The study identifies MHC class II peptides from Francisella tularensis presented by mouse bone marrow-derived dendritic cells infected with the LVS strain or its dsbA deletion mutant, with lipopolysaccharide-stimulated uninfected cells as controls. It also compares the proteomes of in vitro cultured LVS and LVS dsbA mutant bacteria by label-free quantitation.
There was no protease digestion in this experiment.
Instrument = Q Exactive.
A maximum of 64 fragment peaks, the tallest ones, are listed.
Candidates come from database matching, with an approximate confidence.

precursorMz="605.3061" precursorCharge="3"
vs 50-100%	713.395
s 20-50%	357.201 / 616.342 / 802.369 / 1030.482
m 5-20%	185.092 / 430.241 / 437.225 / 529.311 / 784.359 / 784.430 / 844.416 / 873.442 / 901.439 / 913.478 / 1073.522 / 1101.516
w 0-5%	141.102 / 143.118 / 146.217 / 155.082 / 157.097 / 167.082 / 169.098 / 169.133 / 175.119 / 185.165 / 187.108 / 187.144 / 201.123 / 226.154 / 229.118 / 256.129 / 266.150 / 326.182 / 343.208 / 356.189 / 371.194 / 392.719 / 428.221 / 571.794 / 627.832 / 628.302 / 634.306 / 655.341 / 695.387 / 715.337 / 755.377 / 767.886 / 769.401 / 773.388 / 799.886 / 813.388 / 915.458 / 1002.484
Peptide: ADGREVSSVEAPSVSPAR - very strong
Modifications: none | Chemical formula: C74H124N24O29 | Share of listed intensity explained: 87% | Backbone bonds with an ion: 11 of 17 | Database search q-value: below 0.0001 | Protein match: Low-density lipoprotein receptor-related protein 12 (Lrp12, Q8BUJ9) | Residues: 705-722
Explained peaks: 141.102 = internal AP-CO; 157.097 = internal PS-CO; 167.082 = internal PS-H2O; 169.098 = internal AP; 175.119 = y1; 185.092 = internal PS; 187.108 = internal VS; 201.123 = internal EV-CO; 229.118 = internal EV; 256.129 = internal APS; 326.182 = y3-NH3; 343.208 = y3; 357.201 = y7++; 371.194 = internal PSVS; 392.719 = y8++; 430.241 = y4; 529.311 = y5; 616.342 = y6; 628.302 = b6; 634.306 = b13-H2O++; 695.387 = y7-H2O; 713.395 = y7; 715.337 = b7; 784.359 = b8-H2O; 784.430 = y8; 802.369 = b8; 873.442 = a9; 901.439 = b9; 913.478 = y9; 1002.484 = a10; 1030.482 = b10; 1073.522 = a11; 1101.516 = b11